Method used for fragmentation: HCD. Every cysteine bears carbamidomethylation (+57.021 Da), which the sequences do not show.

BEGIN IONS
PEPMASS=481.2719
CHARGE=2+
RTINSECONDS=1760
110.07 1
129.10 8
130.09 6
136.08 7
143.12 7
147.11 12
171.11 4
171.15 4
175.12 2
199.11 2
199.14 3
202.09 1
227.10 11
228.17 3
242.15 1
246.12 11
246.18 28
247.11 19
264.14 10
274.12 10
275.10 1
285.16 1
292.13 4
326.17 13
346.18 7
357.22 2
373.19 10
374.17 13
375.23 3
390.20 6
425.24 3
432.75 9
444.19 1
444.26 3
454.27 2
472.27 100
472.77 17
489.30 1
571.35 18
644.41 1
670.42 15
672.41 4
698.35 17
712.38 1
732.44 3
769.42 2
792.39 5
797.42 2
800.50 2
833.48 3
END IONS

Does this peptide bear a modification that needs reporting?
No, there is none to report.

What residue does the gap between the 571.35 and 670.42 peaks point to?
The spacing comes out at 99.07. That corresponds to valine (V), residue mass 99.07.

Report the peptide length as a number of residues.
8 residues in total.

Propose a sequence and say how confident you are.
QYVVPEVK (confidence 99%)

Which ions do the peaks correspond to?
y4+ 472.27 | y2+ 246.18 | y5+ 571.35 | b6-H2O+ 698.35 | y6+ 670.42 | internal VPE 326.17 | b3-NH3+ 374.17 | y1+ 147.11 | internal PE 227.10 | b2-H2O+ 274.12 | b3-H2O+ 373.19 | a2+ 264.14 | y1-H2O+ 129.10 | imm Y 136.08 | y1-NH3+ 130.09 | internal VV-CO 171.15 | b2+ 292.13 | internal VV 199.14 | y7+ 833.48 | y2-H2O+ 228.17 | y3+ 375.23 | internal VVPE 425.24 | y4-H2O+ 454.27 | y3-H2O+ 357.22 | internal PE-CO 199.11 | b7-H2O+ 797.42 | b2-NH3+ 275.10

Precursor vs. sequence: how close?
Against the calculated m/z of 481.2713, the error is +1.3 ppm.